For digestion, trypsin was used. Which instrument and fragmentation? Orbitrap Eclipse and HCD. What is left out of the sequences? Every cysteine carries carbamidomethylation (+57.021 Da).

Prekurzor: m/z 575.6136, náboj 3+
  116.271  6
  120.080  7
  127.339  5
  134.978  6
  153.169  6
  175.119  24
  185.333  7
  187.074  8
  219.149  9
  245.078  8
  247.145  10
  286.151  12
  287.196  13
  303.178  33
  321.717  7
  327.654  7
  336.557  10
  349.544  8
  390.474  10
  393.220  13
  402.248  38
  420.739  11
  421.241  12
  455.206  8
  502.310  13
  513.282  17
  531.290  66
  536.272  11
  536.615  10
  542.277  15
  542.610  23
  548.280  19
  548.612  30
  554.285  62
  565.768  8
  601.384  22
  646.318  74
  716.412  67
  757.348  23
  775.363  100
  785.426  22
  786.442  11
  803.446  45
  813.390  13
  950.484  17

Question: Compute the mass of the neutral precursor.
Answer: 1723.819 Da = 3 × (m/z − 1.00728).

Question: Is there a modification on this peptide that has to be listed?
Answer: Yes, this peptide has oxidation on M8.

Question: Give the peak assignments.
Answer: 120.080 is immonium F | 175.119 is y1 | 219.149 is a2 | 245.078 is internal-ED | 247.145 is b2 | 286.151 is y2-NH3 | 303.178 is y2 | 393.220 is b7-H2O 2+ | 402.248 is y3 | 502.310 is b4 | 513.282 is y4-H2O | 531.290 is y4 | 554.285 is prec-CH4SO 3+ | 601.384 is b5 | 646.318 is y5 | 716.412 is b6 | 757.348 is y6-H2O | 775.363 is y6 | 785.426 is b7-H2O | 803.446 is b7 | 813.390 is y13 2+ | 950.484 is b8

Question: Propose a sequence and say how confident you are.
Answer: VFRVVDSM[Oxidation]EDEVQR, 99%

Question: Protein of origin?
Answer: Phenylalanine--tRNA ligase alpha subunit (FARSA, Q9Y285), residues 125 to 138.

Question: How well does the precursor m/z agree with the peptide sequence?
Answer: That is an error of -0.6 ppm, since the calculated m/z is 575.6139.

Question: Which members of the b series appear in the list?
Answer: b2, b4, b5, b6, b7 and b8.